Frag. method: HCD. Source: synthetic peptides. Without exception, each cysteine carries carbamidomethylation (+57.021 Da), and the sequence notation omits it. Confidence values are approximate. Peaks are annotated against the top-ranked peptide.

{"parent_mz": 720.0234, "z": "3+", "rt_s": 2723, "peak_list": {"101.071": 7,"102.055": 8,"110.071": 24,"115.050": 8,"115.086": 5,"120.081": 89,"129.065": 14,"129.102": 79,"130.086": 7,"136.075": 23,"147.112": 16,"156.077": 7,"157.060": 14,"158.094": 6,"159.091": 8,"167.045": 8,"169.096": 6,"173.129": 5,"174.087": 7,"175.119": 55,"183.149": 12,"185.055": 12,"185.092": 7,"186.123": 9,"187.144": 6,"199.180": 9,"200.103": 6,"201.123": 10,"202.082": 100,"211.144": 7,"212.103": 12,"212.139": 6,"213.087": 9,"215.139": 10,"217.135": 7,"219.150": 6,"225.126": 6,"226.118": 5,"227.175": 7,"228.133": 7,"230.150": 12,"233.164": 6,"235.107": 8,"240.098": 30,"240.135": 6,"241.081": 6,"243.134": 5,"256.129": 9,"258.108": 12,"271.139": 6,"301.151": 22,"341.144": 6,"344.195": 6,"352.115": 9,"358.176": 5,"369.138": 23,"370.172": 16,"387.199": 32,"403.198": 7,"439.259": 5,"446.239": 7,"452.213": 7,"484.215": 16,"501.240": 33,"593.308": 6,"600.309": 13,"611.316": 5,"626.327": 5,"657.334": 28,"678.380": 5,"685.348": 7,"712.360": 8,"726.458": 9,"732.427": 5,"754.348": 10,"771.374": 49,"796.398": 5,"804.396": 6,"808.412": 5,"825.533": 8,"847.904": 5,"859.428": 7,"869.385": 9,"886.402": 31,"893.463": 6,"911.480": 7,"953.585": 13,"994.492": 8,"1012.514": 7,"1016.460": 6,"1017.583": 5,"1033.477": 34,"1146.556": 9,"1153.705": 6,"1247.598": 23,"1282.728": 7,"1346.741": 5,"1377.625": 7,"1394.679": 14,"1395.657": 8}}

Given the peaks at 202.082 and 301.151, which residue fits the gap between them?
The distance between the peaks is 99.069, which fits the residue mass of valine (V), 99.068.

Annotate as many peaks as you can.
- immonium F, 120.081
- y1-NH3, 158.094
- a2, 174.087
- y1, 175.119
- b2-NH3, 185.055
- internal-PD-CO, 185.092
- internal-TI-CO, 187.144
- b2, 202.082
- internal-NP, 212.103
- internal-TK-H2O, 212.139
- internal-PD, 213.087
- internal-TI, 215.139
- internal-TK, 230.150
- internal-FS, 235.107
- internal-NGV, 271.139
- b3, 301.151
- y3-NH3, 370.172
- y3, 387.199
- y4-NH3, 484.215
- y4, 501.240
- y5, 600.309
- y6, 657.334
- b12-H2O++, 685.348
- y7-NH3, 754.348
- y7, 771.374
- y8-NH3, 869.385
- y8, 886.402
- b8-H2O, 893.463
- b9-H2O, 994.492
- b9, 1012.514
- y9-NH3, 1016.460
- y9, 1033.477
- y10, 1146.556
- y11, 1247.598
- y12-NH3, 1377.625
- y12, 1394.679

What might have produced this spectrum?
SNVFSTKFTIFDNGVNPDR
Reliability: 99%

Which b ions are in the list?
b2, b3 and b9.